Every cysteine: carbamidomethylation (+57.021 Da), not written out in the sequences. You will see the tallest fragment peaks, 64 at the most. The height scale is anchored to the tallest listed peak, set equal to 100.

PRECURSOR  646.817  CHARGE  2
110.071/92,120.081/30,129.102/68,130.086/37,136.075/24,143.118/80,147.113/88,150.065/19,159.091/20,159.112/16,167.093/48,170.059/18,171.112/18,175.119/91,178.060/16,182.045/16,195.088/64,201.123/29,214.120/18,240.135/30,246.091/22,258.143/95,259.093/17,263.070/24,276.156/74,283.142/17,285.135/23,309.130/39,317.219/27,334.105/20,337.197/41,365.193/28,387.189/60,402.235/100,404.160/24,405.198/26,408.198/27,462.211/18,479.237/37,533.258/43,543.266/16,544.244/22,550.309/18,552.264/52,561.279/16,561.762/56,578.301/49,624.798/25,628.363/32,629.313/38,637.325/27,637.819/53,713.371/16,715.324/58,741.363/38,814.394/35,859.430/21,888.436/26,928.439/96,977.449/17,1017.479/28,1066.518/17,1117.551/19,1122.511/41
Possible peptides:
1) GIGHNVYFEEK	0.99
Modified residues: none
Formula: C59H85N15O18
Calculated mass: 1291.6197 Da
Explained intensity: 69%
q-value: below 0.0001
From protein: Alpha-2-macroglobulin like 1 (A2ML1, F1MB32)
Location: 102-112
Taxon: Bos taurus
Measured neutral mass: 1291.619 Da
Residues whose order the peaks leave open: G1-I2
Ion assignments:
110.071/92 "Imm-H",120.081/30 "Imm-F",129.102/68 "y1-H2O",130.086/37 "y1-NH3",136.075/24 "Imm-Y",143.118/80 "a2",147.113/88 "y1",150.065/19 "?",159.091/20 "?",159.112/16 "?",167.093/48 "internal-GH-CO",170.059/18 "?",171.112/18 "b2",175.119/91 "?",178.060/16 "?",182.045/16 "?",195.088/64 "internal-GH",201.123/29 "?",214.120/18 "internal-NV",240.135/30 "?",246.091/22 "?",258.143/95 "y2-H2O",259.093/17 "internal-EE",263.070/24 "?",276.156/74 "y2",283.142/17 "?",285.135/23 "?",309.130/39 "internal-GHN",317.219/27 "?",334.105/20 "?",337.197/41 "a4",365.193/28 "b4",387.189/60 "y3-H2O",402.235/100 "?",404.160/24 "?",405.198/26 "y3",408.198/27 "internal-GHNV",462.211/18 "b5-NH3",479.237/37 "b5",533.258/43 "y8++",543.266/16 "?",544.244/22 "?",550.309/18 "a6",552.264/52 "y4",561.279/16 "b6-NH3",561.762/56 "y9++",578.301/49 "b6",624.798/25 "?",628.363/32 "?",629.313/38 "?",637.325/27 "?",637.819/53 "precursor-H2O++",713.371/16 "a7",715.324/58 "y5",741.363/38 "b7",814.394/35 "y6",859.430/21 "?",888.436/26 "b8",928.439/96 "y7",977.449/17 "?",1017.479/28 "b9",1066.518/17 "?",1117.551/19 "?",1122.511/41 "y9"

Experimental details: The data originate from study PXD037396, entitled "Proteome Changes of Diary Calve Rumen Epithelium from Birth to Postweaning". Origin (species): Bos taurus. Experimental condition: strain: Holstein; material: rumen epithelium. Protein cleavage by trypsin. Tandem mass spectra were obtained on Q Exactive HF by means of HCD fragmentation.